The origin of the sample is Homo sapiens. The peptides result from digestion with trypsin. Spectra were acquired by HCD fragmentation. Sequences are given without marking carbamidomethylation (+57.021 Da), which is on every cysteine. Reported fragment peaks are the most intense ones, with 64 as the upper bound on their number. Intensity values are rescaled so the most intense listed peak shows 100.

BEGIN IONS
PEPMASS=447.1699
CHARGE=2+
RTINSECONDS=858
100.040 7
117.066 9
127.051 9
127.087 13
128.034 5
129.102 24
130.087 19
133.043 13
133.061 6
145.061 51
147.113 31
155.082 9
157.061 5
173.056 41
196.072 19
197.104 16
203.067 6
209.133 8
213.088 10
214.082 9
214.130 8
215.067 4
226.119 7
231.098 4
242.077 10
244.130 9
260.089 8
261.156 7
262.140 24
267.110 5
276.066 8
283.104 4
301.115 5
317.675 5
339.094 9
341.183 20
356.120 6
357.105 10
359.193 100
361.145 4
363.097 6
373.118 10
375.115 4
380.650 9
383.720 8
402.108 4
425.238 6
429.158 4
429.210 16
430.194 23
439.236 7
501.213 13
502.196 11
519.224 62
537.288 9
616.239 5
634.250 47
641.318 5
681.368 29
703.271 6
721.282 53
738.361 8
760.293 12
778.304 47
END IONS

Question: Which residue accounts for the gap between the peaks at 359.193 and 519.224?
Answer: The match is cysteine (C) with carbamidomethylation: gap 160.031, residue mass 160.031.

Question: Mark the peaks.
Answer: 147.113 -> y1 +K, 262.140 -> y2 +D, 359.193 -> y3 +P, 519.224 -> y4 +C, 634.250 -> y5 +D, 721.282 -> y6 +S, 361.145 -> y6 2+, 778.304 -> y7 +G, 173.056 -> b2 +N(+0.98)G, 260.089 -> b3 +S, 375.115 -> b4 +D, 129.102 -> y1-H2O, 130.087 -> y1-NH3, 244.130 -> y2-H2O, 341.183 -> y3-H2O, 501.213 -> y4-H2O, 502.196 -> y4-NH3, 616.239 -> y5-H2O, 703.271 -> y6-H2O, 760.293 -> y7-H2O, 380.650 -> y7-H2O 2+, 242.077 -> b3-H2O, 357.105 -> b4-H2O, 145.061 -> a2, 203.067 -> internal SD, 213.088 -> internal PD, 276.066 -> internal DC, 363.097 -> internal SDC, 373.118 -> internal DCP, 133.043 -> imm C(cam)

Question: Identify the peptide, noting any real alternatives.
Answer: N(+0.98)GSDCPDK
Estimated confidence: 99%
Other contenders: -

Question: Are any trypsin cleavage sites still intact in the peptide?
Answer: None were missed.

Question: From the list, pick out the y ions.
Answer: y1, y2, y3, y4, y5, y6 and y7.

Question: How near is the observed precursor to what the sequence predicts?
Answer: From the calculated m/z, 447.1689, an error of +2.2 ppm follows.

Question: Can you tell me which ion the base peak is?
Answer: m/z 359.193 is due to y3, that is, the last 3 residues (PDK), charge 1+.